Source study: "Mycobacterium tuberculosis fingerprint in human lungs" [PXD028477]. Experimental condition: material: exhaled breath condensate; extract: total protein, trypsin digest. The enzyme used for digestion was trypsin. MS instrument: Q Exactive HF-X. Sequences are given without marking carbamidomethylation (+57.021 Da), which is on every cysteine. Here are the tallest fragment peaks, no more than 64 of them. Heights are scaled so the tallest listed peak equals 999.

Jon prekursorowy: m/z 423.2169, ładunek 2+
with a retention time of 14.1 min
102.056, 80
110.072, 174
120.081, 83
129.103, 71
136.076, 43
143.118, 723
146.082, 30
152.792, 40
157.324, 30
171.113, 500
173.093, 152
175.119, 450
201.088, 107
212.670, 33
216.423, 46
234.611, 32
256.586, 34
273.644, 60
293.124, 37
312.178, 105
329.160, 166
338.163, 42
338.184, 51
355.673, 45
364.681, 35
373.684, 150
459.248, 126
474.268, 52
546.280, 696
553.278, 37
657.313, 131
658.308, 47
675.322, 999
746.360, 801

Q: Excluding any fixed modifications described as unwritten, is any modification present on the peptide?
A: Negative.

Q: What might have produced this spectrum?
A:
1) VAESFHR, firm

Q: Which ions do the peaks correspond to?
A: 675.322 y5, 746.360 y6, 143.118 a2, 546.280 y4, 171.113 b2, 175.119 y1, 110.072 immonium H, 329.160 y5-H2O++, 173.093 AE-CO internal, 373.684 y6++, 657.313 y5-H2O, 459.248 y3, 201.088 AE internal, 312.178 y2, 120.081 immonium F, 102.056 immonium E, 273.644 y4++, 338.163 y5++, 364.681 y6-H2O++